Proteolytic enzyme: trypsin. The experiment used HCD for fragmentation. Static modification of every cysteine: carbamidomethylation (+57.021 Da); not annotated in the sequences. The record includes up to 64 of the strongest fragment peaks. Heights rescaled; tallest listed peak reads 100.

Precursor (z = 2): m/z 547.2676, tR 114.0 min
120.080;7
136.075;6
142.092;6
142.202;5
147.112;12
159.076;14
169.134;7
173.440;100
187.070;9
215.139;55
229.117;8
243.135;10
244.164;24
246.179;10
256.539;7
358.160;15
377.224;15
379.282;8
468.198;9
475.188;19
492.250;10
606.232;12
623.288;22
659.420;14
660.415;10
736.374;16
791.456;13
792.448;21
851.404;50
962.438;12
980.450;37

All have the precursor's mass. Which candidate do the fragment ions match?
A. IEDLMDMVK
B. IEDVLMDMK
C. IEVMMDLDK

Pick A, IEDLMDMVK. The matched b and y ions number 10 for A, 6 for B and 4 for C.

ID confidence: 99%
What each peak is: 147.112 y1; 215.139 a2; 229.117 int. DL; 243.135 b2; 246.179 y2; 358.160 b3; 377.224 y3; 475.188 int. DLMD; 492.250 y4; 623.288 y5; 736.374 y6; 851.404 y7; 962.438 y8-H2O; 980.450 y8